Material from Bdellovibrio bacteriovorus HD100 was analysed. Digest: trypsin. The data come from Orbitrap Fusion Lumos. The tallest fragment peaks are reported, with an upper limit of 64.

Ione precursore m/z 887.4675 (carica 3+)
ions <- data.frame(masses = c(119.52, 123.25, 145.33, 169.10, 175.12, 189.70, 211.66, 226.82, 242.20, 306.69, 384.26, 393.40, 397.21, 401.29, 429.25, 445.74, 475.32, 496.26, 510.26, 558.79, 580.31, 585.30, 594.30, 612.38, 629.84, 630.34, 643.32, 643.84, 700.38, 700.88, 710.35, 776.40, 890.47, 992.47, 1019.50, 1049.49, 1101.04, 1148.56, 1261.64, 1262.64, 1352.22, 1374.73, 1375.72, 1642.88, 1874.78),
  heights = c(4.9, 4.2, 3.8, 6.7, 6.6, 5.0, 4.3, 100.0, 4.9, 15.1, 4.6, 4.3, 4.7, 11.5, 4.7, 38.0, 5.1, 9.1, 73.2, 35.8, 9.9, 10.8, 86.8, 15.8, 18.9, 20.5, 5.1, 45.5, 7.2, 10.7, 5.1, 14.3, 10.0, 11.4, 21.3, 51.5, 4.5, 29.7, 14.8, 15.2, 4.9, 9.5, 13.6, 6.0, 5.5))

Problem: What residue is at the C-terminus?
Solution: Arginine, symbol R.

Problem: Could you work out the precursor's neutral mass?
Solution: 2659.381 Da, obtained as 3 × (m/z − 1.00728).

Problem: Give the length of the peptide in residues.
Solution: 21 amino acid residues.

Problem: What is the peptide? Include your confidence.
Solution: [TMTpro]-IGHYDEPAVLLVGTDMEDLLR (confident)

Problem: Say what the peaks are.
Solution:
169.10,int. PA
175.12,y1
306.69,b3++
384.26,y3-NH3
401.29,y3
445.74,b5++
475.32,b2
510.26,b6++
558.79,b7++
585.30,b8-H2O++
594.30,b8++
612.38,b3
643.84,b9++
700.38,b10++
700.88,b10++ isotope
776.40,y6
890.47,b5
992.47,y8
1019.50,b6
1049.49,y9
1148.56,y10
1261.64,y11
1262.64,y11 isotope
1374.73,y12

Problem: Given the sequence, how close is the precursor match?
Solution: Calculated m/z: 887.4690; error: -1.7 ppm.

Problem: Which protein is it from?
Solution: Xanthine dehydrogenase, C-terminal subunit (xdhB, Q6MJY2), residues 90 to 110.

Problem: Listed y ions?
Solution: y1, y3, y6, y8, y9, y10, y11 and y12.